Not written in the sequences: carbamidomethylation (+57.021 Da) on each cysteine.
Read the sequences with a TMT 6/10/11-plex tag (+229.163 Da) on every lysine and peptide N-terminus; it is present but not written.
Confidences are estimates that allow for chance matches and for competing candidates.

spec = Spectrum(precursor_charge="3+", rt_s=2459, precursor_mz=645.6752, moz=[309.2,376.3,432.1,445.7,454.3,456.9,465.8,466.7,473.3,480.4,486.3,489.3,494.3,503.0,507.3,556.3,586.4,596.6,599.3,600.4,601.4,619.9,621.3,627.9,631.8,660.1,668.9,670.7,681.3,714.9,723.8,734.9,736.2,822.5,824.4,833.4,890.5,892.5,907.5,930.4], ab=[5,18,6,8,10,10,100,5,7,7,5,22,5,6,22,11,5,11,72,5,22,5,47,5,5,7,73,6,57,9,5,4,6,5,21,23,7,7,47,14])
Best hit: QQLPQT[+79.9663]PPSCLK, probability 0.99
Modifications: phosphorylation on T6; Theoretical neutral mass: 1934.0102 Da; Precursor error: -3.3 ppm; Measured neutral mass: 1934.004 Da; Order taken from the database: Q1-Q2, P4-Q5, S9-C10
Assigned peaks:
  465.8 y6^2
  668.9 y9^2
  599.3 b3
  907.5 b6-98
  833.4 y5
  489.3 y2
  507.3 y7-98^2
  824.4 b5
  376.3 y1
  930.4 y6
  556.3 y7^2
  454.3 b6-98^2
  456.9 y6-18^2
  714.9 b10-18^2
  736.2 y4
  494.3 b6-18^2
  723.8 b10^2
  619.9 y9-98^2
  486.3 b2

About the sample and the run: Material from Homo sapiens was analysed. Conditions of this sample: strain: HEK293T; material: cells; extract: phosphopeptide enrichment (Fe-NTA); fraction: 6. Protease: trypsin. Instrument: Orbitrap Fusion Lumos, CID. MS2 resolution: low (0.5 m/z tolerance).